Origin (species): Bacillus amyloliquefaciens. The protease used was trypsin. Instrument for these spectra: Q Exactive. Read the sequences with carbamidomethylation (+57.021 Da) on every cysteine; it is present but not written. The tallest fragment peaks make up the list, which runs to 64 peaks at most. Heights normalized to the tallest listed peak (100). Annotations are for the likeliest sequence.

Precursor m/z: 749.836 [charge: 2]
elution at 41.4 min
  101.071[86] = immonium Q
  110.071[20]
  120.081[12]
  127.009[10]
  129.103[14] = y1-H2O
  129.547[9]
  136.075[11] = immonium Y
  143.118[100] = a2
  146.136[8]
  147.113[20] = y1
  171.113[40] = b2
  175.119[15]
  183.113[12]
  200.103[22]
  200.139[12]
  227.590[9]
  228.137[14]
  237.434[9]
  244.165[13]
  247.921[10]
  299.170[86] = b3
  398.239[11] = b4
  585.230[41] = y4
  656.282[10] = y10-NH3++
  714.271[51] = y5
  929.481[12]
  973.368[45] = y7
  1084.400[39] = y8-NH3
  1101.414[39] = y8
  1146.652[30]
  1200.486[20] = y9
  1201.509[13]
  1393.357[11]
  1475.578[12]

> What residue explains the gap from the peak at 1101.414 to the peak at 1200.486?
Observed 99.072, residue mass 99.068, matched to valine (V).

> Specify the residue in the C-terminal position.
K, that is, lysine.

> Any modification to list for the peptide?
None.

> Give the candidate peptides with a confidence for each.
GIQVQCVECDYK
Probability: 99%
Could also be: nothing close

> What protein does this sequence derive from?
DNA topoisomerase 1 (topA, A0AAP7N936), residues 675 to 686.